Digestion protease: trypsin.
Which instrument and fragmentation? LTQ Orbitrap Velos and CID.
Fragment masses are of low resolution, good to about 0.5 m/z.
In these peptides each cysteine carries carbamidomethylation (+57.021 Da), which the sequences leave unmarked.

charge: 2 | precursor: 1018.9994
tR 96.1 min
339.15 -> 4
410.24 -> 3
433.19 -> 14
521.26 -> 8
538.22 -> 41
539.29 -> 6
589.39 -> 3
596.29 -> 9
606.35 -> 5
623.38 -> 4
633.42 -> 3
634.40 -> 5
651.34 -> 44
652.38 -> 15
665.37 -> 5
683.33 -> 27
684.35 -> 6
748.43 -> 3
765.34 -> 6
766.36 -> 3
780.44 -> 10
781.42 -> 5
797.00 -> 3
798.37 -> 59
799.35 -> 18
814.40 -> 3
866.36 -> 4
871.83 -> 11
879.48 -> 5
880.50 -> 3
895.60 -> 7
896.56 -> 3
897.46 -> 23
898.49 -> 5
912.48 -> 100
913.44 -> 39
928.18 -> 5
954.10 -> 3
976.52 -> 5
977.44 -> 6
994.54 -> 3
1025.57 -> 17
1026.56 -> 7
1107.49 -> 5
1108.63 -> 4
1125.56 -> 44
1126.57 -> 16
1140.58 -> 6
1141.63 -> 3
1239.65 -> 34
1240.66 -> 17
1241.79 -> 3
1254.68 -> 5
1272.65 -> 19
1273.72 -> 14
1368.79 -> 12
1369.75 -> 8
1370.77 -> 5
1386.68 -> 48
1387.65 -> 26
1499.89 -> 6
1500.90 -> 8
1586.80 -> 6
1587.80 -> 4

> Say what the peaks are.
{"b4": 410.24, "y4": 433.19, "b5-NH3": 521.26, "b5": 538.22, "b5 iso1": 539.29, "y5": 596.29, "a6": 623.38, "b6-H2O": 633.42, "b6-NH3": 634.40, "b6": 651.34, "b6 iso1": 652.38, "y6-H2O": 665.37, "y6": 683.33, "y6 iso1": 684.35, "b7-NH3": 748.43, "b7": 765.34, "b7 iso1": 766.36, "y7-H2O": 780.44, "y7": 798.37, "y7 iso1": 799.35, "y14^2": 814.40, "y15^2": 871.83, "y8-H2O": 879.48, "y8": 897.46, "y8 iso1": 898.49, "b8": 912.48, "b8 iso1": 913.44, "y16^2": 928.18, "y9-H2O": 994.54, "b9": 1025.57, "b9 iso1": 1026.56, "y10-H2O": 1107.49, "y10": 1125.56, "y10 iso1": 1126.57, "b10": 1140.58, "b10 iso1": 1141.63, "b11": 1239.65, "b11 iso1": 1240.66, "y11-H2O": 1254.68, "y11": 1272.65, "y11 iso1": 1273.72, "y12": 1386.68, "y12 iso1": 1387.65, "y13": 1499.89, "b14-H2O": 1586.80}

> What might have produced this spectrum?
[-17.0265]-QALNQINFIDVDSYGQTK, confident

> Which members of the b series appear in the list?
b4, b5, b6, b7, b8, b9, b10 and b11.

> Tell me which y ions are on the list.
y4, y5, y6, y7, y8, y10, y11, y12, y13, y14, y15 and y16.

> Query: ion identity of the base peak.
Peak at m/z 912.48, assigned b8: the first 8 residues (QALNQINF), charge 1+.